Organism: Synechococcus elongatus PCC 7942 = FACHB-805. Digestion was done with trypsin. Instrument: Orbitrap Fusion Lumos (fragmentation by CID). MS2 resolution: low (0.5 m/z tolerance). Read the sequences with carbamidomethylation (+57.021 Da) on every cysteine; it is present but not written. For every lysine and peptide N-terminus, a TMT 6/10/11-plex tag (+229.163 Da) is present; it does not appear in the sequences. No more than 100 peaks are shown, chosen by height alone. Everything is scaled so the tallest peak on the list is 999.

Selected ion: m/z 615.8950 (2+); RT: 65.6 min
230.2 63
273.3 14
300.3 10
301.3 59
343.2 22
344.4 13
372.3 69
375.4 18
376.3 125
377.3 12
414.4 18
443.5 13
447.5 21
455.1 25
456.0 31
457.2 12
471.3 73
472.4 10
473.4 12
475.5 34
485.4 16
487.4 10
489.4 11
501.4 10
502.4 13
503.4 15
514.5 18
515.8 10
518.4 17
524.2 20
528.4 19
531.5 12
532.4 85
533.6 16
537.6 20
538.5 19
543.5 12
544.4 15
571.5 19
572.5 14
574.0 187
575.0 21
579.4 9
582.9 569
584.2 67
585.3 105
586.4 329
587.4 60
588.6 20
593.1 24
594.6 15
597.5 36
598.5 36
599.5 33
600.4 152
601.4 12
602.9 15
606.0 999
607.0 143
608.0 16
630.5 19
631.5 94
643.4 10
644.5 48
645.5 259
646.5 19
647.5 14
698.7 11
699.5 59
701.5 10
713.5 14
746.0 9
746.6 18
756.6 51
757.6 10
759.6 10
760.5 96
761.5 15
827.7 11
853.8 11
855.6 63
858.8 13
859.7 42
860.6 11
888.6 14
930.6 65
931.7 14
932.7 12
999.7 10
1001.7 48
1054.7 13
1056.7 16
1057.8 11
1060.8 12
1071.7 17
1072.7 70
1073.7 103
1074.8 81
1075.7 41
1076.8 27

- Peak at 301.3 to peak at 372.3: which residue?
  The match is alanine (A): gap 71.0, residue mass 71.0.

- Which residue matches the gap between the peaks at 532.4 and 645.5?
  The separation is 113.1, consistent with leucine or isoleucine (L/I) at residue mass 113.1.

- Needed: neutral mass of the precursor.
  Evaluating 2 × (m/z − 1.00728) gives 1229.775 Da.

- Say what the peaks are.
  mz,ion
376.3,y1 +K
532.4,y3 +GV
645.5,y4 +L
760.5,y5 +D
859.7,y6 +V
930.6,y7 +A
301.3,b1 +A
372.3,b2 +A
471.3,b3 +V
586.4,b4 +D
699.5,b5 +L
756.6,b6 +G
855.6,b7 +V
377.3,y1 13C
472.4,b3 13C
587.4,b4 13C
646.5,y4 13C
757.6,b6 13C
761.5,y5 13C
860.6,y6 13C
931.7,y7 13C

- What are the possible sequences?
  1. AAVDLGVK (confident)

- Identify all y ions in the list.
  y1, y3, y4, y5, y6 and y7.

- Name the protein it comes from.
  Protein translocase subunit SecA (secA, Q55357), residues 591 to 598.